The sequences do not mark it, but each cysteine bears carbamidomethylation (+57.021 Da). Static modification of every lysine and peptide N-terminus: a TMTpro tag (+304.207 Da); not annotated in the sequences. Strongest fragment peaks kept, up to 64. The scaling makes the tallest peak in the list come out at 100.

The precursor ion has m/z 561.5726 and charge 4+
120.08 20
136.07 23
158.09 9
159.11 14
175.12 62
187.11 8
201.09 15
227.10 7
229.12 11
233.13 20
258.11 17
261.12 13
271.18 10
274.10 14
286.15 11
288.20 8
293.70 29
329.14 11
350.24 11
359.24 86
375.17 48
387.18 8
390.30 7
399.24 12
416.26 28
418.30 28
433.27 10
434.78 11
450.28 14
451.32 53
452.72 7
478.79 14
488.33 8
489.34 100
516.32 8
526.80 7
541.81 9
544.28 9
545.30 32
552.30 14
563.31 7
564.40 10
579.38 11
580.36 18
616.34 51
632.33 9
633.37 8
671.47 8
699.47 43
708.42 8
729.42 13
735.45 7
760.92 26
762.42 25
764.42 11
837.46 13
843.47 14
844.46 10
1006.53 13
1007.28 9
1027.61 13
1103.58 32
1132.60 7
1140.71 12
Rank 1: IAPLAEGALPYNLAELQR, confident
Mods: only the fixed ones | Theoretical neutral mass: 2242.2646 Da | Explained intensity: 53% | Bond coverage: 12 of 17 | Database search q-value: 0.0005 | From protein: Electrogenic aspartate/glutamate antiporter SLC25A12, mitochondrial (SLC25A12, O75746) | Location: 292-309
Annotation:
- y1, 175.12
- y3, 416.26
- y4, 545.30
- y5, 616.34
- y6, 729.42
- y7, 843.47
- y8, 1006.53
- y9, 1103.58
- y9^2, 552.30
- b1, 418.30
- b2, 489.34
- b4, 699.47
- b8, 1027.61
- y1-17, 158.09
- y2-17, 286.15
- y3-17, 399.24
- a1, 390.30
- a4, 671.47
- internal AE, 201.09
- internal PY-28, 233.13
- internal AEG, 258.11
- internal PY, 261.12
- internal AEGA, 329.14
- internal PYN, 375.17
- Imm-Y, 136.07

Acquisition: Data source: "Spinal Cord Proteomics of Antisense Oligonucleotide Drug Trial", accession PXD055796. This one is from Homo sapiens. Recorded for this sample: run type: fraction series; material: spinal cord tissue; extract: high-pH reversed-phase peptide fraction; fraction: 06. Proteins were proteolysed with trypsin. The spectra come from Orbitrap Astral, and fragmentation was by HCD.